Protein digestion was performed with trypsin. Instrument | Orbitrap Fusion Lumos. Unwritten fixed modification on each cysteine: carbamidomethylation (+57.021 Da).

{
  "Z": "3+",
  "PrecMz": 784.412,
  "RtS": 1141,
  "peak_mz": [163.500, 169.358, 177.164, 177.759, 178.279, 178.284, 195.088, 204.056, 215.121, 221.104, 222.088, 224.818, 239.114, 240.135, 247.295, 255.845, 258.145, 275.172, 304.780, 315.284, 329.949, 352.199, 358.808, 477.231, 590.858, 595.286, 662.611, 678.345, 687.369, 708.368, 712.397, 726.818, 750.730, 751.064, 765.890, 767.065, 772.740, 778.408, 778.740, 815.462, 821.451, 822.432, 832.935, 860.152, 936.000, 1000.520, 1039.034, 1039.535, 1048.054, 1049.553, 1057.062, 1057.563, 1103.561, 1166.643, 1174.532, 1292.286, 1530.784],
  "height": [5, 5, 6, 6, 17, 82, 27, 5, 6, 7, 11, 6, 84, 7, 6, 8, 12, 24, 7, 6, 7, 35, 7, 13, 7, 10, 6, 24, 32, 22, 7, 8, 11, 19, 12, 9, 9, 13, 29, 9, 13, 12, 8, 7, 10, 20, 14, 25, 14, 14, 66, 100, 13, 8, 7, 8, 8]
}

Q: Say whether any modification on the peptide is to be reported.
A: No, there is none to report.

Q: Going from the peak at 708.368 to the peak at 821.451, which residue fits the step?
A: The separation is 113.083, consistent with leucine or isoleucine (L/I) at residue mass 113.084.

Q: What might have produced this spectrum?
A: THLENLINQEDKTKPLSDQK, 99%

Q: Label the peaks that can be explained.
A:
221.104  b2-18
239.114  b2
258.145  y2-17
275.172  y2
352.199  b3
477.231  y4
595.286  b5
687.369  y6
708.368  b6
750.730  y19^3
751.064  y19^3 iso1
765.890  y13^2
778.408  p-18^3
778.740  p-17^3
815.462  y7
821.451  b7
822.432  y14^2
832.935  b14^2
936.000  y16^2
1000.520  y17^2
1039.034  b18^2
1039.535  b18^2 iso1
1048.054  y18-18^2
1057.062  y18^2
1057.563  y18^2 iso1
1530.784  y13